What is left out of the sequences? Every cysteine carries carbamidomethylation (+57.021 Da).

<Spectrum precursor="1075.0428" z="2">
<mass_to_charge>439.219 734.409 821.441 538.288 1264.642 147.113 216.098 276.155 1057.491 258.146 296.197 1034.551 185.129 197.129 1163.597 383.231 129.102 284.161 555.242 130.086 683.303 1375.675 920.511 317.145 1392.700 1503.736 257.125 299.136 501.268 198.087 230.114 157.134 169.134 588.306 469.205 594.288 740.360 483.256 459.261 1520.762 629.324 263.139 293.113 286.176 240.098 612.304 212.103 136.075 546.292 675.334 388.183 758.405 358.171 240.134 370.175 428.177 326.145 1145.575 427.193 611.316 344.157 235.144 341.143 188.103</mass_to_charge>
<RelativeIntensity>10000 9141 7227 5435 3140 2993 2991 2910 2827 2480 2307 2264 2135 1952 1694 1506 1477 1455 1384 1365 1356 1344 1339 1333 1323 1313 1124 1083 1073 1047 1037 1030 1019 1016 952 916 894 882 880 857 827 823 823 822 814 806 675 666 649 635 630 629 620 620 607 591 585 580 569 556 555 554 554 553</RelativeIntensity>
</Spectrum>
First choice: LATNTQQQTENVSPVVYEK 0.99
PTMs: none
Formula: C92H149N25O34
Share of listed intensity explained: 87%
Backbone bonds with an ion: 15 of 18
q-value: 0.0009
Protein's organism: Spodoptera frugiperda
Measured neutral mass: 2148.071 Da
Order taken from the database: L1-A2, N4-T5, P14-V15
Explained peaks: 129.102 [y1-H2O], 130.086 [y1-NH3], 136.075 [imm Y], 147.113 [y1], 157.134 [a2], 169.134 [int PV-CO], 185.129 [b2], 188.103 [int TN-CO], 197.129 [int PV], 198.087 [int TN-H2O], 212.103 [int TQ-H2O], 216.098 [int TN], 230.114 [int TQ], 235.144 [int VY-CO], 257.125 [int QQ], 258.146 [y2-H2O], 263.139 [int VY], 276.155 [y2], 284.161 [int VSP], 286.176 [b3], 293.113 [int YE], 296.197 [int PVV], 299.136 [int TNT-H2O], 317.145 [int TNT], 326.145 [int NTQ-H2O], 344.157 [int NTQ], 358.171 [int TQQ], 383.231 [int VSPV], 388.183 [int ATNT], 439.219 [y3], 459.261 [int PVVY], 483.256 [b5-H2O], 501.268 [b5], 538.288 [y4], 588.306 [int PVVYE], 611.316 [b6-H2O], 612.304 [b6-NH3], 629.324 [b6], 734.409 [y6], 740.360 [b7-NH3], 821.441 [y7], 920.511 [y8], 1034.551 [y9], 1145.575 [y10-H2O], 1163.597 [y10], 1264.642 [y11], 1375.675 [y12-NH3], 1392.700 [y12], 1503.736 [y13-NH3], 1520.762 [y13]

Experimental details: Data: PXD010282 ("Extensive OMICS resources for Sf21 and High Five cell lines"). The study covers Spodoptera frugiperda and Trichoplusia ni. Sample details: strain: Sf21; material: cells; extract: tryptic peptides, high pH reversed-phase prefractionated; method: MaxQuant Andromeda peak list, HCD FTMS. Proteins were cut into peptides with trypsin. Multiply charged fragments may be listed at their singly charged m/z, since the data were charge-deconvoluted.